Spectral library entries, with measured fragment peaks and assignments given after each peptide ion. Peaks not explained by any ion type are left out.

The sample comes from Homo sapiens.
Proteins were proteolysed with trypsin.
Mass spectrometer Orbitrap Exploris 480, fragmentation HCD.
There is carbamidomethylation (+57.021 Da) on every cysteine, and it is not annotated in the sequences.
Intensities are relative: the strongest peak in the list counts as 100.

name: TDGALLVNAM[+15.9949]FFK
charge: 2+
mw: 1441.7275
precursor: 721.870
mzs: [120.081,147.113,189.087,217.082,242.150,244.093,274.103,317.146,327.130,345.140,430.229,440.215,441.249,458.225,571.309,659.321,773.365,808.437,872.434,921.519,985.519,1098.601]
intensities: [70,12,15,53,19,25,80,41,23,58,38,16,15,42,22,26,65,26,100,52,92,58]
label: ["immonium F","y1","a2","b2","int GAL","int DGA","b3","a4","b4-18","b4","a5","b5-18","y3","b5","b6","y5","y6","y7-64","y7","y8-64","y8","y9"]
Estimated probability: 0.99